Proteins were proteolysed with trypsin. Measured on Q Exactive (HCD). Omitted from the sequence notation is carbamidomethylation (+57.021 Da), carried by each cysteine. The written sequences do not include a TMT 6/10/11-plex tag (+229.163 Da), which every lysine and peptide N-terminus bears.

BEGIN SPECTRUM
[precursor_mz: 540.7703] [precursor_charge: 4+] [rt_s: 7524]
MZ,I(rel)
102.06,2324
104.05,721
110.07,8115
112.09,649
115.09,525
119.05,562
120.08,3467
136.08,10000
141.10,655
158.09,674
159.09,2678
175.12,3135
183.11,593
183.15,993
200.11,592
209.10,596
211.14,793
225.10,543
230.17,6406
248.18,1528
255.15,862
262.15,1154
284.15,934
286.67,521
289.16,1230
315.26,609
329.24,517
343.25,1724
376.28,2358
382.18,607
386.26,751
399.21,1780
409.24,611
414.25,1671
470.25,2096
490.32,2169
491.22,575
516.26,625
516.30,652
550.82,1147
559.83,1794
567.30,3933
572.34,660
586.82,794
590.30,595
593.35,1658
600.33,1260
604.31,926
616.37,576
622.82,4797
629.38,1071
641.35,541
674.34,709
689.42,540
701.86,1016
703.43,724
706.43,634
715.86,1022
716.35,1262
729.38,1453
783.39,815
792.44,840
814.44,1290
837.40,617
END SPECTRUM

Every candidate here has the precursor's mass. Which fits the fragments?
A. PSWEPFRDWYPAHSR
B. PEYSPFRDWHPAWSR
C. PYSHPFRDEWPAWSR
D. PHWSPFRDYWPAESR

Option A, PSWEPFRDWYPAHSR.

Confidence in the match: confident, 99%
What each peak is: {"imm(E)": 102.06, "imm(H)": 110.07, "imm(R-NH3)": 112.09, "imm(F)": 120.08, "imm(Y)": 136.08, "y1-NH3": 158.09, "imm(W)": 159.09, "y1": 175.12, "y3(2+)": 200.11, "internal AH": 209.10, "internal HS": 225.10, "whole tag": 230.17, "y2": 262.15, "y5(2+)": 284.15, "y3-NH3": 382.18, "a2": 386.26, "y3": 399.21, "b2": 414.25, "y4": 470.25, "internal PFRD": 516.26, "y5": 567.30, "a3": 572.34, "b3": 600.33, "b8(2+)": 622.82, "b9(2+)": 715.86, "y11(2+)": 716.35, "b4": 729.38, "b11-NH3(2+)": 837.40}